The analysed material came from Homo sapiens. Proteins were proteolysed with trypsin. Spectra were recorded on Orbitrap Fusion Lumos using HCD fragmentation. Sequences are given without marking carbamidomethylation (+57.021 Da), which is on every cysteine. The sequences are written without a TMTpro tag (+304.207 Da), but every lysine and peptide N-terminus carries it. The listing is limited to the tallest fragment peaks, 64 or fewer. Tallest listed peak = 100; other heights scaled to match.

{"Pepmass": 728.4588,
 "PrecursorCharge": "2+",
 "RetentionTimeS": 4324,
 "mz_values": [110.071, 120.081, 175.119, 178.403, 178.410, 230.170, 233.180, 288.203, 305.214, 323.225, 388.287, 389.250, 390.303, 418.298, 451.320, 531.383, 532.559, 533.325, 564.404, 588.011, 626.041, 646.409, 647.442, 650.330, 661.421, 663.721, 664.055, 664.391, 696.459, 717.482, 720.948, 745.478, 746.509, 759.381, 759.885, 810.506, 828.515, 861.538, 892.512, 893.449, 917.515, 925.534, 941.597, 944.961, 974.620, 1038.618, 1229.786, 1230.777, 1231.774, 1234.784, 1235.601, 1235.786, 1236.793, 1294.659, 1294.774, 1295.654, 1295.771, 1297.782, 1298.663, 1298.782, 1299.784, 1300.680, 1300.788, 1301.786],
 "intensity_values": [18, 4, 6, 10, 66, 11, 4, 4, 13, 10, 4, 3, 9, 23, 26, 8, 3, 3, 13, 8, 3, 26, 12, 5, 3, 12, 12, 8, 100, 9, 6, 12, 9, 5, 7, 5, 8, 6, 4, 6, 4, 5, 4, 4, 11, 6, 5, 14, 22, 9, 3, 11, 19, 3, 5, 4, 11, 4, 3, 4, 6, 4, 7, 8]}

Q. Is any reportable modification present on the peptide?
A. Yes, the following: oxidation on M5.

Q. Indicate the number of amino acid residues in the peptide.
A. 7 residues.

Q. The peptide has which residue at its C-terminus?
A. K (lysine).

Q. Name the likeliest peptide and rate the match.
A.
* ILDVM[Oxidation]LK (99%)

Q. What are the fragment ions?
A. 696.459 [precursor-CH4SO^2], 451.320 [y1], 646.409 [b3], 418.298 [b1], 305.214 [tag ion], 564.404 [y2], 647.442 [y3-CH4SO], 745.478 [b4], 974.620 [y6-CH4SO], 746.509 [y4-CH4SO], 717.482 [a4], 390.303 [a1], 828.515 [b5-CH4SO], 531.383 [b2], 1038.618 [y6], 861.538 [y5-CH4SO], 810.506 [y4], 925.534 [y5], 892.512 [b5], 941.597 [b6-CH4SO]

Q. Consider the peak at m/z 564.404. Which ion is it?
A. That's y2 at m/z 564.404, in other words the last 2 residues (LK), charge 1+.